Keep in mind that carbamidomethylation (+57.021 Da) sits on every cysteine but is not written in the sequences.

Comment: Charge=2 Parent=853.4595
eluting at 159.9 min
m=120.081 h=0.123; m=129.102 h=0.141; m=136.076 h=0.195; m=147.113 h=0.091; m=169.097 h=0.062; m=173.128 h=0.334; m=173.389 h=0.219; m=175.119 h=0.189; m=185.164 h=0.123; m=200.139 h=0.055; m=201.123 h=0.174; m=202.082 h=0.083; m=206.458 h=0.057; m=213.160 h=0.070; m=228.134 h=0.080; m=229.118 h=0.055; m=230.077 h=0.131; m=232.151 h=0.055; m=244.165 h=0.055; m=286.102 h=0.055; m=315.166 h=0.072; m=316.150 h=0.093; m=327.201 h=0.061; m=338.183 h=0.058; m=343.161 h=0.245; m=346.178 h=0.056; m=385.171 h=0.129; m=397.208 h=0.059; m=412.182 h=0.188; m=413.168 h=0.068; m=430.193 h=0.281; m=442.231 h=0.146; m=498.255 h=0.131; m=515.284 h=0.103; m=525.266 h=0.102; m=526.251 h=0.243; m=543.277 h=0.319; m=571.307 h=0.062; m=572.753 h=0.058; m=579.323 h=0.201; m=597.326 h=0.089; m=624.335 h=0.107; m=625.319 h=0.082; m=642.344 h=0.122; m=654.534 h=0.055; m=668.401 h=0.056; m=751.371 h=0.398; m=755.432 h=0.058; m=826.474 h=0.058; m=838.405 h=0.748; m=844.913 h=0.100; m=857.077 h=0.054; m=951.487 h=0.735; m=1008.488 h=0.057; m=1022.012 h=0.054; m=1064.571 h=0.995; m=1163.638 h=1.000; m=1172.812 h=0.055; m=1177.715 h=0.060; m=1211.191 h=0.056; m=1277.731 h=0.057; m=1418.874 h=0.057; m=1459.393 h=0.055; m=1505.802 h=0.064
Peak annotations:
| m/z | ion |
|---|---|
| 1163.638 | y10 |
| 1064.571 | y9 |
| 838.405 | y7 |
| 951.487 | y8 |
| 751.371 | y6 |
| 173.128 | a2 |
| 543.277 | b5 |
| 430.193 | b4 |
| 343.161 | int IDN |
| 526.251 | b5-NH3 |
| 579.323 | y4 |
| 136.076 | Imm-Y |
| 175.119 | y1 |
| 412.182 | b4-H2O |
| 201.123 | b2 |
| 442.231 | int DNIV |
| 230.077 | int DN |
| 185.164 | int IV-CO |
| 642.344 | b6 |
| 624.335 | b6-H2O |
| 515.284 | a5 |
| 525.266 | b5-H2O |
| 316.150 | b3 |
| 202.082 | int DN-CO |
| 625.319 | b6-NH3 |
| 228.134 | int NI |
| 213.160 | int IV |
| 413.168 | b4-NH3 |
| 1505.802 | y13 |
| 327.201 | int NIV |
| 755.432 | b7 |
| 338.183 | y2 |
| 200.139 | int NI-CO |
| 229.118 | int ID |
First choice: SIDNIVILSGDQLYR (confident)
Elemental formula: C75H124N20O25
Intensity explained: 78%
Bonds covered: 11 of 14
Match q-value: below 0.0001
Observed mass: 1704.904 Da
Order taken from the database: S1-I2, G10-D11, Q12-L13

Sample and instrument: Fecal microbes isolated by differential centrifugation; triflic acid protein extraction, reduction, alkylation, trypsin digestion (or FP-probe streptavidin enrichment); C18 desalting; 4 h nano C18 gradient; Orbitrap Fusion DDA, MS1 120K, MS2 30K. The sample: organism: human gut microbiota; material: fecal microbes (stool). Digestion enzyme: trypsin. Fragmentation by HCD; spectra measured on Orbitrap Fusion.